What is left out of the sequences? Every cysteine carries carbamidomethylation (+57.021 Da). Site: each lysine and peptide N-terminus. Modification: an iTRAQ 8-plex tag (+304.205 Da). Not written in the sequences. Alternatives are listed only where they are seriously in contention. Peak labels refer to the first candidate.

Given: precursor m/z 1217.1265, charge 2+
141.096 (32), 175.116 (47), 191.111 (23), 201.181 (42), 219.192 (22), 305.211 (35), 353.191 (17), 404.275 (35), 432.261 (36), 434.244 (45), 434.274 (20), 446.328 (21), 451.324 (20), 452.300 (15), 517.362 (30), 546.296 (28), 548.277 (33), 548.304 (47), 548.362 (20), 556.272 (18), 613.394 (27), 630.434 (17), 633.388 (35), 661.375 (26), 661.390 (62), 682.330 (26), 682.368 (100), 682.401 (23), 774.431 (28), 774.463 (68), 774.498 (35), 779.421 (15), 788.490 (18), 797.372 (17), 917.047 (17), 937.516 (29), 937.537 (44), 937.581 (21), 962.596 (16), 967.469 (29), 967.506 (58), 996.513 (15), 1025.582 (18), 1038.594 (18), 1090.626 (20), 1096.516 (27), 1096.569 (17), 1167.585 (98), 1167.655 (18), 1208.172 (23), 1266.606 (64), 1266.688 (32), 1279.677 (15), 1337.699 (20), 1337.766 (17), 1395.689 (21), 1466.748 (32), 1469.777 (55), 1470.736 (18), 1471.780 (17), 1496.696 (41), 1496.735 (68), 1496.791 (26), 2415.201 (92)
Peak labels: y1 +R (175.116); y4 +GVT (432.261); y7 +N(+0.98)SY (797.372); y9 +GI (967.469); y10 +E (1096.516); y11 +A (1167.585); y13 +EV (1395.689); y14 +T (1496.735); b2 +EN (548.304); b3 +L (661.390); b4 +L (774.463); b5 +Y (937.537); b6 +T (1038.594); b8 +EV (1266.688); b9 +A (1337.699); b10 +E (1466.748); a3 (633.388); whole tag (305.211)
Best match: ENLLYTEVAEGIN(+0.98)SYGVTR [80%]; or something else [20%]
Precursor neutral mass: 2432.238 Da

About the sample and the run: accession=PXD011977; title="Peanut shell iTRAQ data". Sample species: Arachis hypogaea. Recorded for this sample: run type: fraction series; material: shell; extract: high-pH reversed-phase peptide fraction; itraq channels: mixed treatment conditions. Proteins were proteolysed with trypsin. Recorded on TripleTOF 5600.